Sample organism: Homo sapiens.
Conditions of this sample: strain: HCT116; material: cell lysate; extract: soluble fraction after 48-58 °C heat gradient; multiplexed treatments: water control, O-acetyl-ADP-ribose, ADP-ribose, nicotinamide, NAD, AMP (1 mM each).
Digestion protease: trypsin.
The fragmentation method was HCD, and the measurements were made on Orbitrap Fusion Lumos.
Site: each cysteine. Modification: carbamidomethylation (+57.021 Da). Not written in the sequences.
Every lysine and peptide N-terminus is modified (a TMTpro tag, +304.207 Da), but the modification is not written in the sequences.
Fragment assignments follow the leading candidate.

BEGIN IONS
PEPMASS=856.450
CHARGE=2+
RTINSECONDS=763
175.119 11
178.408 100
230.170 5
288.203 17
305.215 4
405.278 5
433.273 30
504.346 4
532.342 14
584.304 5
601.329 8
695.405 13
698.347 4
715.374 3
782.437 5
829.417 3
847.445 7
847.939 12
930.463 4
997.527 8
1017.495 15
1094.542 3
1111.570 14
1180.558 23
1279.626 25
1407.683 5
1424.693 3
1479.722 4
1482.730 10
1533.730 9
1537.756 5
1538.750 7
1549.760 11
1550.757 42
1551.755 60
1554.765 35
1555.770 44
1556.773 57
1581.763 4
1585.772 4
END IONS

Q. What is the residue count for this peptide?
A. 12 amino acid residues.

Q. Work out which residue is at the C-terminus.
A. R = arginine.

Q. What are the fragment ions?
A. y1 +R = 175.119; y2 +L = 288.203; y5 +PSE = 601.329; y6 +N = 715.374; y7 +N = 829.417; y8 +T = 930.463; y9 +S = 1017.495; y10 +Y = 1180.558; y11 +V = 1279.626; b1 +Q = 433.273; b2 +V = 532.342; b3 +Y = 695.405; b4 +S = 782.437; b6 +TN = 997.527; b7 +N = 1111.570; b10 +PSE = 1424.693; y5-NH3 = 584.304; y6-NH3 = 698.347; b7-NH3 = 1094.542; a1 = 405.278; a2 = 504.346; precursor-H2O++ = 847.445; precursor-NH3++ = 847.939; cleaved tag = 305.215

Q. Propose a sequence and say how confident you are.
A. QVYSTNNPSELR, firm, 99%

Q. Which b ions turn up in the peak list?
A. b1, b2, b3, b4, b6, b7 and b10.